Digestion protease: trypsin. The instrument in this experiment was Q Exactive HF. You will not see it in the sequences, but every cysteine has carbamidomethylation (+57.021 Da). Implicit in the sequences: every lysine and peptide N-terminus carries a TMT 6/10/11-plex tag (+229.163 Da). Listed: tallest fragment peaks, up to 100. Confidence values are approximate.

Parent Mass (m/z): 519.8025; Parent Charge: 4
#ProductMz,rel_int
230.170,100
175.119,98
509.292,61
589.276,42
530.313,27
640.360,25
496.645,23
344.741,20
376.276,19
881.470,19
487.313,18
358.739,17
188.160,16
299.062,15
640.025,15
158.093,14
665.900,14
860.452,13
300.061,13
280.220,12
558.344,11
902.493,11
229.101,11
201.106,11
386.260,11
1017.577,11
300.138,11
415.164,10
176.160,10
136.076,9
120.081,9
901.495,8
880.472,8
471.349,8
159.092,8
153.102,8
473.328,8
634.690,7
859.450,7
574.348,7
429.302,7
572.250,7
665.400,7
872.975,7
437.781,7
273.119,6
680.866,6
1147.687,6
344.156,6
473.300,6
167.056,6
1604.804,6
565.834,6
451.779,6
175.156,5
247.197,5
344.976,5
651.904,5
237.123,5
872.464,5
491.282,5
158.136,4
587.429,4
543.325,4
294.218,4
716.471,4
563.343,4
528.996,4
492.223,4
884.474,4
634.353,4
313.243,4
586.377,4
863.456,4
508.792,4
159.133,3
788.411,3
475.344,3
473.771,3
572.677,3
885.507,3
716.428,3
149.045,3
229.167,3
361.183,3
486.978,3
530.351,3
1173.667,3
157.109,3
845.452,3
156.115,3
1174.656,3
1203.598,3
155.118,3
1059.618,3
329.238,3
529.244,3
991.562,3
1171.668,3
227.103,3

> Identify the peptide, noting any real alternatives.
- KEWDLKPMADR [99%]

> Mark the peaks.
* 157.109 = y1-H2O
* 158.093 = y1-NH3
* 159.092 = imm. W
* 175.119 = y1
* 230.170 = intact tag
* 273.119 = y2-NH3
* 294.218 = b1(2+)
* 300.138 = int(PMA)
* 344.156 = y3-NH3
* 358.739 = b2(2+)
* 361.183 = y3
* 415.164 = int(PMAD)
* 451.779 = b3(2+)
* 473.771 = y6(2+)
* 492.223 = y4
* 496.645 = b6(3+)
* 509.292 = b4(2+)
* 528.996 = b7(3+)
* 530.313 = y7(2+)
* 565.834 = b5(2+)
* 572.250 = y5-NH3
* 572.677 = b8(3+)
* 586.377 = int(DLK)
* 587.429 = b1
* 589.276 = y5
* 680.866 = y9(2+)
* 716.471 = b2
* 1017.577 = b4
* 1059.618 = y7

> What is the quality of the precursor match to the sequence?
By calculation the m/z is 519.8024, which means an error of +0.1 ppm.